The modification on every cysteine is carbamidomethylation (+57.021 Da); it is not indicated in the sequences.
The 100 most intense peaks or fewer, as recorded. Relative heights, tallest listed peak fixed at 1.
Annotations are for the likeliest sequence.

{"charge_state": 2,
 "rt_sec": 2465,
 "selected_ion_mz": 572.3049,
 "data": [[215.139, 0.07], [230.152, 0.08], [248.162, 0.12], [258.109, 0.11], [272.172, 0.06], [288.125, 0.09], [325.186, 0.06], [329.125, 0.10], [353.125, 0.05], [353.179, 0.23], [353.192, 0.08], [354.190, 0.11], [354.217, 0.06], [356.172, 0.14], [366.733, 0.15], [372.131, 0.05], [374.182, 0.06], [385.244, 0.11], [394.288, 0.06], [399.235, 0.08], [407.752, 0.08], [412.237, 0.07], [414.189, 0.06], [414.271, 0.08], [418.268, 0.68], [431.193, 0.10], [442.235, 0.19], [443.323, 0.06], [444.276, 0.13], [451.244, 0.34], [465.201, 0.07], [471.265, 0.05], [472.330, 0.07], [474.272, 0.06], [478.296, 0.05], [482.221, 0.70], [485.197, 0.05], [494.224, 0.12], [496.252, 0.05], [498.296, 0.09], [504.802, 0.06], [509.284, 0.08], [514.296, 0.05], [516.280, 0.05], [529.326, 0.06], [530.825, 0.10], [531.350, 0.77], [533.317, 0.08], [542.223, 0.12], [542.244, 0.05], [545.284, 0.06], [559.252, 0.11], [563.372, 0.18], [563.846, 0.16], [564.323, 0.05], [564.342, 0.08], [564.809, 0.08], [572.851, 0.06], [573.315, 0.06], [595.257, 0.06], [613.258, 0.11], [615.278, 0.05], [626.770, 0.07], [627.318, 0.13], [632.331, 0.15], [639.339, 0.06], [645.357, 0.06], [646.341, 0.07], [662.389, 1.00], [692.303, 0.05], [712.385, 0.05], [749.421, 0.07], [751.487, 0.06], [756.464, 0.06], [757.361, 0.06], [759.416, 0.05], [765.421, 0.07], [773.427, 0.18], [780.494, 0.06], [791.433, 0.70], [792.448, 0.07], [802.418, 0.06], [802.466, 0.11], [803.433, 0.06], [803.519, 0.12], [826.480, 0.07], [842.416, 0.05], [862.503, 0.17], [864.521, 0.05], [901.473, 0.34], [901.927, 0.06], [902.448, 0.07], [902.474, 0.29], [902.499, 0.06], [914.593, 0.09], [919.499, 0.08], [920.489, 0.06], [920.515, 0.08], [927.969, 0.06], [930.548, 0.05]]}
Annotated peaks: 248.162 y2 +TK; 418.268 y4 +GL; 531.350 y5 +L; 662.389 y6 +M; 791.433 y7 +E; 919.499 y8 +Q; 353.179 b3 +[Gln->pyro-Glu]-QIQ; 482.221 b4 +E; 613.258 b5 +M; 230.152 y2-H2O; 645.357 y6-NH3; 773.427 y7-H2O; 901.473 y8-H2O; 902.448 y8-NH3; 451.244 y8-H2O²⁺; 465.201 b4-NH3; 595.257 b5-H2O; 325.186 a3; 215.139 int LT; 258.109 int QE; 385.244 int LGLT; 431.193 int EMLG; 902.474 y8-H2O 13C
Rank 1: [Gln->pyro-Glu]-QIQEMLGLTK, secure
Mods: cyclisation to pyroglutamate on the N-terminus; Matched intensity: 51%; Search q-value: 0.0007; Taxon: Mus musculus; Precursor neutral mass: 1142.595 Da

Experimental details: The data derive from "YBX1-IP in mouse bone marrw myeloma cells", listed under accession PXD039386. In terms of species, the sample is from Mus musculus. Sample details: material: bone marrow myeloma cells; treatment: immunoprecipitation with anti-YBX1 antibody; extract: YBX1 immunoprecipitate, in-gel trypsin digest. The digest was prepared with trypsin. The peptide ions were fragmented by CID; the mass spectrometer was Q Exactive HF.